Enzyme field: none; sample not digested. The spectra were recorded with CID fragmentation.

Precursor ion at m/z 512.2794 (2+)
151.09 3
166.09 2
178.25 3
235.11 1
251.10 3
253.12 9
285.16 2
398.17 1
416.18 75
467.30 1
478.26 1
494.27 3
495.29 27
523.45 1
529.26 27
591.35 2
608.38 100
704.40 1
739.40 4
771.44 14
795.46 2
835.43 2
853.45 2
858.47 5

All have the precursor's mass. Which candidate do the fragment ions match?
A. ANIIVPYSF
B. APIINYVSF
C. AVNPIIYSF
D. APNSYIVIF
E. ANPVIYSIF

Answer: C (AVNPIIYSF). Matching b and y ions: 6 for A, 4 for B, 11 for C, 2 for D and 4 for E.

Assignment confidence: near certain, 99%
Peak labels: [(166.09, "y1"), (235.11, "y2-H2O"), (251.10, "int. YS"), (253.12, "y2"), (285.16, "b3"), (398.17, "y3-H2O"), (416.18, "y3"), (467.30, "a5"), (478.26, "b5-NH3"), (495.29, "b5"), (529.26, "y4"), (591.35, "b6-NH3"), (608.38, "b6"), (739.40, "y6"), (771.44, "b7"), (835.43, "y7-H2O"), (853.45, "y7"), (858.47, "b8")]